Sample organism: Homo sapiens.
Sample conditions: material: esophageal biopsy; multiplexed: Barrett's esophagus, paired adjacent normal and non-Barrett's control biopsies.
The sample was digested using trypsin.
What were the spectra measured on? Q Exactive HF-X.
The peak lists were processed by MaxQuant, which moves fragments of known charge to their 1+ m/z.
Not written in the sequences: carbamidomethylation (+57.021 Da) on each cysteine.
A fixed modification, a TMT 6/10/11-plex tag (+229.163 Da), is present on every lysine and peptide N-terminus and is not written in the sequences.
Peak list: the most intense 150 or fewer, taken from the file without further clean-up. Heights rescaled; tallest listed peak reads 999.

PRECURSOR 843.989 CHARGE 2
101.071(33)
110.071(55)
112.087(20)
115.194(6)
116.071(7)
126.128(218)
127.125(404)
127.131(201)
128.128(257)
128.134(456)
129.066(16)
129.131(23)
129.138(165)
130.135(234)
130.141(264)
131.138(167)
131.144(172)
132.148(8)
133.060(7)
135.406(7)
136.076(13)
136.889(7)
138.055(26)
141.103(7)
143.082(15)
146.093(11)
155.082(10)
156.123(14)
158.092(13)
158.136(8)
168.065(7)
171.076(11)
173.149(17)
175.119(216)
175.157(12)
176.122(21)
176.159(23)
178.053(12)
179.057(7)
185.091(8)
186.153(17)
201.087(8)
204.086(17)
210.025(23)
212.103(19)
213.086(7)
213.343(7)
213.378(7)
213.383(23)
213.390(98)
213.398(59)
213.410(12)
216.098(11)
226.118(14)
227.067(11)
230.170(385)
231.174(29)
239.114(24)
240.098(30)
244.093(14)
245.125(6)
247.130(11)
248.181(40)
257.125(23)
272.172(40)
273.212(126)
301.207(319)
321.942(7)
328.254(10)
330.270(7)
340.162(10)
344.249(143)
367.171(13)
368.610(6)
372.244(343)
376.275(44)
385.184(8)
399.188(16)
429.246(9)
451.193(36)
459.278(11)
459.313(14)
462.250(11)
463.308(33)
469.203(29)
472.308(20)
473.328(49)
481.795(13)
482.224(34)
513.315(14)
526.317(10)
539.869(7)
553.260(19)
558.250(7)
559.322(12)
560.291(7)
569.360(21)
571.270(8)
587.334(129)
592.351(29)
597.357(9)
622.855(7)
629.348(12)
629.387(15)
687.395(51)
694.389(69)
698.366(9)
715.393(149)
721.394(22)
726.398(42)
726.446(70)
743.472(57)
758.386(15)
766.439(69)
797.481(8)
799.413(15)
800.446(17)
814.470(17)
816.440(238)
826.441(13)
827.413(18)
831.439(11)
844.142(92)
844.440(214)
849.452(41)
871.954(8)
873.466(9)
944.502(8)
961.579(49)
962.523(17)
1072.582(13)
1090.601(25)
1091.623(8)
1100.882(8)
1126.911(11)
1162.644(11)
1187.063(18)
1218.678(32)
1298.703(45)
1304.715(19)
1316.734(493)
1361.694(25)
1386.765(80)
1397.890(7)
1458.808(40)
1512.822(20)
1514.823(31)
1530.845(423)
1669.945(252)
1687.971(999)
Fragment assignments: 175.119 = y_1 +R, 743.472 = y_4 +PNK, 961.579 = y_6 +FA, 1218.678 = y_9 +GAE, 1386.765 = y_11 +AP, 301.207 = b_1 +A, 372.244 = b_2 +A, 526.317 = b_4 +PG, 597.357 = b_5 +A, 726.398 = b_6 +E, 873.466 = b_7 +F, 944.502 = b_8 +A, 158.092 = y_1-NH3, 629.387 = y_3-NH3, 726.446 = y_4-NH3, 797.481 = y_5-NH3, 1298.703 = y_10-NH3, 273.212 = a_1, 344.249 = a_2, 569.360 = a_5, 226.118 = APG internal, 112.087 = immonium R-NH3, 230.170 = cleaved tag, 126.128 = reporter ion, 127.125 = reporter ion, 127.131 = reporter ion, 128.128 = reporter ion, 128.134 = reporter ion, 129.131 = reporter ion, 129.138 = reporter ion, 130.135 = reporter ion, 130.141 = reporter ion, 131.138 = reporter ion, 131.144 = reporter ion, 132.148 = reporter ion+i, 176.122 = y_1+i, 231.174 = cleaved tag+i
Suggested sequence: AAPGAEFAPNKR (high, 99%)
Molecular formula: C70[13C]8H125N19[15N]2O20
Calculated monoisotopic mass: 1685.9619 Da
Matched intensity: 48%
Cleavages seen: 9 of 11
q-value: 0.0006
From protein: Non-POU domain-containing octamer-binding protein (NONO, Q15233)
Protein positions: 457-468
Residues the ladder does not order: P9-K11